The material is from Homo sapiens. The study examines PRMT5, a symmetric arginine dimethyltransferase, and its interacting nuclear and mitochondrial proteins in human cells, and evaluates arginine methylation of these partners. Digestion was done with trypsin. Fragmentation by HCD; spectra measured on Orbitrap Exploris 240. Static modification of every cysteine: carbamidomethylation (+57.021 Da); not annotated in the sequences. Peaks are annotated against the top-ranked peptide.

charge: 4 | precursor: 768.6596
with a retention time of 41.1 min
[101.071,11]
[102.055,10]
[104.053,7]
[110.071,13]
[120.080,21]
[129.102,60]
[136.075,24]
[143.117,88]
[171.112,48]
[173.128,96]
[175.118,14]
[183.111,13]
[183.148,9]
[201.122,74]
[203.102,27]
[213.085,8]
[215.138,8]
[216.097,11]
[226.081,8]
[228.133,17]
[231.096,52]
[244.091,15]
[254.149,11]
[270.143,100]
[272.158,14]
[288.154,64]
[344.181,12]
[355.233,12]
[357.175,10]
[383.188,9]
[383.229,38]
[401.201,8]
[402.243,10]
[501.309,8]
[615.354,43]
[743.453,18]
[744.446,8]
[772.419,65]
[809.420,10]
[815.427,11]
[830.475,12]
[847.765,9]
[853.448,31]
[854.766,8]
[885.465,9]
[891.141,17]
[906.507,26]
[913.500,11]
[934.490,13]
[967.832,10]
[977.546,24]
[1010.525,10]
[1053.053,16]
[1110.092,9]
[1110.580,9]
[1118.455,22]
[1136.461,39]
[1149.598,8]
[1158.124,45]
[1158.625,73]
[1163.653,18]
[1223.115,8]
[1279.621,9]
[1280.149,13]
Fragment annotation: 175.118 -> y1 +R; 402.243 -> y4 +VGA; 501.309 -> y5 +V; 615.354 -> y6 +N; 743.453 -> y7 +K; 906.507 -> y8 +Y; 977.546 -> y9 +A; 1163.653 -> y11 +SV; 830.475 -> y15^2; 1053.053 -> y19^2; 1158.124 -> y21^2 +PL; 772.419 -> y21^3; 815.427 -> y22^3 +E; 853.448 -> y23^3 +N; 891.141 -> y24^3 +L; 967.832 -> y26^3 +TE; 171.112 -> b2 +AV; 272.158 -> b3 +T; 401.201 -> b4 +E; 1149.598 -> y21-17^2; 254.149 -> b3-18; 383.188 -> b4-18; 1279.621 -> b12-18; 143.117 -> a2; 228.133 -> internal VGA; 344.181 -> internal TEL; 357.175 -> internal ELN; 102.055 -> E immonium; 136.075 -> Y immonium; 1158.625 -> y21^2+i
Rank 1: AVTELNEPLSNEDRNLLSVAYKNVVGAR, secure
Modified residues: none | Formula: C132H219N39O45 | Precursor mass error: +1.5 ppm | Backbone bonds with an ion: 16 of 27 | Protein's organism: Homo sapiens